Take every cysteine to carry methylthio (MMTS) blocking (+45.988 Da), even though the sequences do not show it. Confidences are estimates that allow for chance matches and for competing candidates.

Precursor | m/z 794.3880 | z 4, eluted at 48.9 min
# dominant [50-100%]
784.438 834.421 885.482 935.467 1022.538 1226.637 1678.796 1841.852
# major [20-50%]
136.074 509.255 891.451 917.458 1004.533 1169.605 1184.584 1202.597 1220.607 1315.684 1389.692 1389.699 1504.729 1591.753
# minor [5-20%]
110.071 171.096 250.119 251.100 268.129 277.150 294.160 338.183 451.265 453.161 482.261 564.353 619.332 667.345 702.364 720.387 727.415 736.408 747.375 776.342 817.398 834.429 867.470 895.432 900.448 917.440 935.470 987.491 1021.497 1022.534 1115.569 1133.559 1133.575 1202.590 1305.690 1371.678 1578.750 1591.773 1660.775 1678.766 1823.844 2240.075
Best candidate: NTHRPLDTPTSLYSSDYGFHTGYLIYR, probability 99%
Modifications: none | Error: +0.7 ppm | Intensity explained: 71% | Bonds covered: 19 of 26 | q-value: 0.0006 | Measured neutral mass: 3173.523 Da
Fragment annotation: y2 338.18 | y3 451.27 | y4 564.35 | y5 727.42 | y6 784.44 | y7 885.48 | y8 1022.54 | y9 1169.61 | y10 1226.64 | y11 1389.69 | y12 1504.73 | y13 1591.75 | y14 1678.80 | y15 1841.85 | y17 2+ 1021.50 | y19 2240.08 | b4 509.26 | b7 834.42 | b8 935.47 | b10 1133.58 | b11 1220.61 | b12 2+ 667.35 | y7-H2O 867.47 | y8-H2O 1004.53 | y11-H2O 1371.68 | y14-H2O 1660.78 | y15-H2O 1823.84 | b6-NH3 702.36 | b7-NH3 817.40 | b8-H2O 917.46 | b10-H2O 1115.57 | b11-H2O 1202.59 | b12-H2O 1315.68 | YSSD internal 453.16 | imm H 110.07 | imm Y 136.07

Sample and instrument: Protease used: trypsin. The spectra were recorded on TripleTOF 5600.